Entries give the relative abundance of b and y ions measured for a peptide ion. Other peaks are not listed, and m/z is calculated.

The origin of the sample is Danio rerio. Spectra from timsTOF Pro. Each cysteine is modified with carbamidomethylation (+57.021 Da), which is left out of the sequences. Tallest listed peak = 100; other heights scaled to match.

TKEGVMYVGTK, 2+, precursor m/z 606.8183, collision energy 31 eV
230.150,"36" = b_2
248.160,"41" = y_2
305.182,"63" = y_3
359.193,"80" = b_3
404.250,"100" = y_4
416.214,"13" = b_4
515.282,"24" = b_5
567.314,"80" = y_5
646.323,"21" = b_6
698.354,"74" = y_6
797.423,"8" = y_7
809.386,"8" = b_7
854.444,"50" = y_8
908.455,"14" = b_8
965.476,"12" = b_9
983.487,"76" = y_9

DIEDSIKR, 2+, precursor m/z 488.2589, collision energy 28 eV
229.118,"15" = b_2
303.214,"26" = y_2
358.161,"5" = b_3
416.298,"19" = y_3
473.188,"4" = b_4
503.330,"43" = y_4
560.220,"4" = b_5
618.357,"100" = y_5
673.304,"11" = b_6
747.400,"48" = y_6

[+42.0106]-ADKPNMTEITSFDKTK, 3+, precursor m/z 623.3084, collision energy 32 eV
248.160,"6" = y_2
284.640,"16" = b_5++
319.679,"11" = y_5++
357.177,"14" = b_3
363.195,"8" = y_6++
376.255,"20" = y_3
400.684,"12" = b_7++
413.719,"13" = y_7++
454.230,"7" = b_4
465.205,"10" = b_8++
470.261,"20" = y_8++
491.282,"6" = y_4
521.747,"10" = b_9++
534.782,"11" = y_9++
568.273,"15" = b_5
572.271,"5" = b_10++
585.306,"9" = y_10++
638.351,"20" = y_5
650.826,"8" = y_11++
689.321,"8" = b_12++
699.313,"21" = b_6
707.848,"6" = y_12++
725.383,"68" = y_6
756.374,"17" = y_13++
800.361,"15" = b_7
820.422,"8" = y_14++
826.430,"100" = y_7
861.406,"12" = b_15++
877.935,"13" = y_15++
929.403,"18" = b_8
939.515,"17" = y_8
1042.487,"4" = b_9
1068.557,"5" = y_9
1143.535,"5" = b_10
1169.605,"2" = y_10

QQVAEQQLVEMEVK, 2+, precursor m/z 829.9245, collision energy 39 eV
246.181,"7" = y_2
257.124,"81" = b_2
356.193,"100" = b_3
375.224,"44" = y_3
427.230,"56" = b_4
506.264,"39" = y_4
556.273,"32" = b_5
635.307,"41" = y_5
684.331,"44" = b_6
734.375,"30" = y_6
812.390,"48" = b_7
847.459,"11" = y_7
975.518,"24" = y_8
1103.577,"21" = y_9
1153.585,"22" = b_10
1232.619,"37" = y_10
1303.656,"18" = y_11
1402.725,"17" = y_12
1512.736,"7" = b_13

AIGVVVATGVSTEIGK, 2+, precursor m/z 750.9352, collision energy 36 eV
185.128,"24" = b_2
242.150,"75" = b_3
317.218,"16" = y_3
341.218,"100" = b_4
440.287,"57" = b_5
446.261,"7" = y_4
539.355,"33" = b_6
547.309,"38" = y_5
610.392,"52" = b_7
634.341,"15" = y_6
711.440,"7" = b_8
733.409,"16" = y_7
790.430,"43" = y_8
867.530,"59" = b_10
891.478,"84" = y_9
962.515,"96" = y_10
1061.584,"45" = y_11
1160.652,"53" = y_12
1259.721,"20" = y_13

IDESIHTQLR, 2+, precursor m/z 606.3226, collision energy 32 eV
229.118,"8" = b_2
288.203,"8" = y_2
358.161,"14" = b_3
416.262,"12" = y_3
445.193,"11" = b_4
517.309,"47" = y_4
558.277,"6" = b_5
654.368,"100" = y_5
695.336,"10" = b_6
767.452,"17" = y_6
796.384,"2" = b_7
854.484,"12" = y_7
924.442,"2" = b_8
983.527,"8" = y_8
1037.526,"1" = b_9
1098.554,"10" = y_9